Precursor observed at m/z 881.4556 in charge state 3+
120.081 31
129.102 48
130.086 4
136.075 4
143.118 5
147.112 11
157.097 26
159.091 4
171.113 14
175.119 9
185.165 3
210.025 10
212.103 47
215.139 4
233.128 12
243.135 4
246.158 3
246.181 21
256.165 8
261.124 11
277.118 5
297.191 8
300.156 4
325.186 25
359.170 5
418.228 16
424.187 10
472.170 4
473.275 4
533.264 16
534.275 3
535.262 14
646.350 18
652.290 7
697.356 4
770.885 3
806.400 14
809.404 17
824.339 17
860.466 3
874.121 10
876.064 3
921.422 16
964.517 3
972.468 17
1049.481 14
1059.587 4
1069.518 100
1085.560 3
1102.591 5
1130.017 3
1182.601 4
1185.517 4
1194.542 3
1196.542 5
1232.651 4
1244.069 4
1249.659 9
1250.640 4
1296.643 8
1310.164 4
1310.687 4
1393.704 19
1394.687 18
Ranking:
1) NKK(+43.01)FELGLEFPNLPYYIDGDVK (0.30)
2) NK(+43.01)KFELGLEFPNLPYYIDGDVK (0.30)
3) (+43.01)-NKKFELGLEFPNLPYYIDGDVK (0.20)
Protein match: Glutathione S-transferase class-mu 26 kDa isozyme (P08515)
Protein positions: 43-64
Organism: Schistosoma japonicum
Annotated peaks under the best match:
- 147.112: y(1)
- 246.181: y(2)
- 418.228: y(4)
- 533.264: y(5)
- 646.350: y(6)
- 809.404: y(7)
- 972.468: y(8)
- 1069.518: y(9)
- 535.262: y(9)²⁺
- 1182.601: y(10)
- 1296.643: y(11)
- 1393.704: y(12)
- 697.356: y(12)²⁺
- 770.885: y(13)²⁺
- 860.466: b(7)
- 1102.591: b(9)
- 1249.659: b(10)
- 129.102: y(1)-H2O
- 130.086: y(1)-NH3
- 1085.560: b(9)-NH3
- 1232.651: b(10)-NH3
- 143.118: internal-LG-CO
- 171.113: internal-LG
- 212.103: internal-PN
- 215.139: internal-EL-CO
- 233.128: internal-PY-CO
- 243.135: internal-EL
- 261.124: internal-PY
- 277.118: internal-FE
- 300.156: internal-ELG
- 325.186: internal-PNL
- 359.170: internal-FPN
- 424.187: internal-PYY
- 120.081: immonium F
- 136.075: immonium Y

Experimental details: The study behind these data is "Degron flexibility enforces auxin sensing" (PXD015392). The biological material was derived from Arabidopsis thaliana. Proteolytic enzyme: trypsin. Mass spectrometer: Q Exactive Plus.